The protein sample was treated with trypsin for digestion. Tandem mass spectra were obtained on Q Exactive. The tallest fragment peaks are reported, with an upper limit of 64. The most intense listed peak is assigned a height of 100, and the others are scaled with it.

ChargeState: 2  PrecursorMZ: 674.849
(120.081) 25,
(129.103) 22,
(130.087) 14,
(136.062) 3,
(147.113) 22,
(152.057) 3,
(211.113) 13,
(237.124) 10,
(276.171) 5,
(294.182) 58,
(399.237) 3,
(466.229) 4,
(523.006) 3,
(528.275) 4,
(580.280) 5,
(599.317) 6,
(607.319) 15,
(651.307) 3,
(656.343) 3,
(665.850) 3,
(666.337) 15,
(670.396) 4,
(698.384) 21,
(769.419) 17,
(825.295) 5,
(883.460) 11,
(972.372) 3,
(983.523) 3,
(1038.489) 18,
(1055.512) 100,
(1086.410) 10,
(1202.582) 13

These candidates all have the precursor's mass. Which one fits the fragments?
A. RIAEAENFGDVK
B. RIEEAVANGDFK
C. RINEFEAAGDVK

(B)

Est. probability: 0.99
Labelled peaks:
mz,ion
120.081,imm. F
129.103,y1-H2O
130.087,y1-NH3
147.113,y1
276.171,y2-H2O
294.182,y2
399.237,b3
466.229,y4
528.275,b4
580.280,y5
599.317,b5
651.307,y6
665.850,precursor-H2O++
666.337,precursor-NH3++
698.384,b6
769.419,b7
883.460,b8
1038.489,b10-NH3
1055.512,b10
1202.582,b11